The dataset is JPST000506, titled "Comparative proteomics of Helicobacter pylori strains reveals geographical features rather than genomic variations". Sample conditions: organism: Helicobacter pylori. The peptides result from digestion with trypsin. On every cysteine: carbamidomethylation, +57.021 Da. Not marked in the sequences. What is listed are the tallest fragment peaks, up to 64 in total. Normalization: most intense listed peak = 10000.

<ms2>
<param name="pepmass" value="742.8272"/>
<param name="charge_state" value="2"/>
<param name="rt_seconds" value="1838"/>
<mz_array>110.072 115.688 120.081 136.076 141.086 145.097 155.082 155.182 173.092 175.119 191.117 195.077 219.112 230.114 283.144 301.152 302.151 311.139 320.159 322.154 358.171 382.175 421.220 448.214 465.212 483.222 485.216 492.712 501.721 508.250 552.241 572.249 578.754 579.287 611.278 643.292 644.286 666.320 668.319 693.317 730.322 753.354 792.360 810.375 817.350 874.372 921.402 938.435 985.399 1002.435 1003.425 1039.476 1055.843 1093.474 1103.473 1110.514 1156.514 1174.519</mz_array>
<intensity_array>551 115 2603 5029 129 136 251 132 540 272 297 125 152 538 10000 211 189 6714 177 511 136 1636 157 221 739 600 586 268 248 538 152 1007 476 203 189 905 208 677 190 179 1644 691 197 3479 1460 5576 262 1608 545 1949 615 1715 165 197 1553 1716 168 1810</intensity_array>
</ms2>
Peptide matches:
- YFATQGSSASYM[+15.9949]R	secure, 99%
Modified residues: oxidation on M12
Chemical formula: C64H93N17O22S
Error: -0.2 ppm
Share of listed intensity explained: 95%
Measured neutral mass: 1483.640 Da
Stretches of unproven order: Y1-F2
Peak annotations: imm F at 120.08; imm Y at 136.08; int AT-CO at 145.10; int AT-H2O at 155.08; int AT at 173.09; y1 at 175.12; int FA-CO at 191.12; int FA at 219.11; int TQ at 230.11; a2 at 283.14; int ATQ at 301.15; int FAT-H2O at 302.15; b2 at 311.14; int FAT at 320.16; y2 at 322.15; int ATQG at 358.17; b3 at 382.18; y3-CH4SO at 421.22; b4-H2O at 465.21; b4 at 483.22; y3 at 485.22; y9-H2O^2+ at 492.71; y9^2+ at 501.72; y4-CH4SO at 508.25; y10^2+ at 552.24; y4 at 572.25; y11-H2O^2+ at 578.75; y5-CH4SO at 579.29; b5 at 611.28; y5 at 643.29; y6-CH4SO at 666.32; y6 at 730.32; y7-CH4SO at 753.35; y8-CH4SO at 810.38; y7 at 817.35; y8 at 874.37; y9-CH4SO at 938.44; y9-NH3 at 985.40; y9 at 1002.44; y10-CH4SO at 1039.48; y10 at 1103.47; y11-CH4SO at 1110.51; y11-H2O at 1156.51; y11 at 1174.52